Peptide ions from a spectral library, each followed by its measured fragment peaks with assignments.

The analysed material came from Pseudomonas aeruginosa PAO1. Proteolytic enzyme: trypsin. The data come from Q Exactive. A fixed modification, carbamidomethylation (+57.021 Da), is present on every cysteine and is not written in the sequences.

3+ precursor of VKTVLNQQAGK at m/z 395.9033
86.0969=1.000 = immonium L/I
129.1023=0.596 = y1-H2O
531.2887=0.458 = y5
84.0813=0.317 = immonium K-NH3
275.1712=0.292 = y3
204.1344=0.269 = y2
173.1286=0.241 = int(TV-CO)
605.3440=0.212
418.2054=0.208
157.1334=0.203
514.2619=0.178 = y5-NH3
84.0450=0.176 = immonium Q-NH3
416.2621=0.170
386.2023=0.166 = y4-NH3
263.0942=0.165
117.1024=0.154
147.1127=0.154 = y1
101.0714=0.150 = immonium Q
691.3215=0.150
185.1283=0.146
234.6805=0.144
645.3302=0.139 = y6
260.1063=0.129
357.2138=0.126
201.1234=0.109 = int(TV)
428.2872=0.108 = b4
403.2304=0.108 = y4
159.0767=0.102
200.6494=0.100
604.3365=0.094
87.0559=0.093 = immonium N
329.2199=0.089 = b3
628.3016=0.085 = y6-NH3
175.1193=0.079
487.2993=0.077
676.3861=0.077
228.1696=0.077 = b2
257.1902=0.076
385.2235=0.076
130.0863=0.075 = y1-NH3
594.2545=0.073
232.1405=0.069
535.3051=0.069 = y10-NH3(2+)
541.3692=0.065 = b5
339.2046=0.064
758.4211=0.061 = y7
603.3306=0.059
278.0249=0.059
513.2803=0.059
245.0831=0.059
228.1346=0.058 = int(LN)
243.0793=0.057
187.0719=0.055
246.1280=0.055
493.7565=0.053
221.9617=0.053
564.3159=0.050
301.2238=0.050 = a3
186.1248=0.048 = y2-H2O
305.6498=0.047
741.3894=0.045 = y7-NH3
410.2757=0.044 = b4-H2O
470.2978=0.043
611.2792=0.043
How sure: 0.99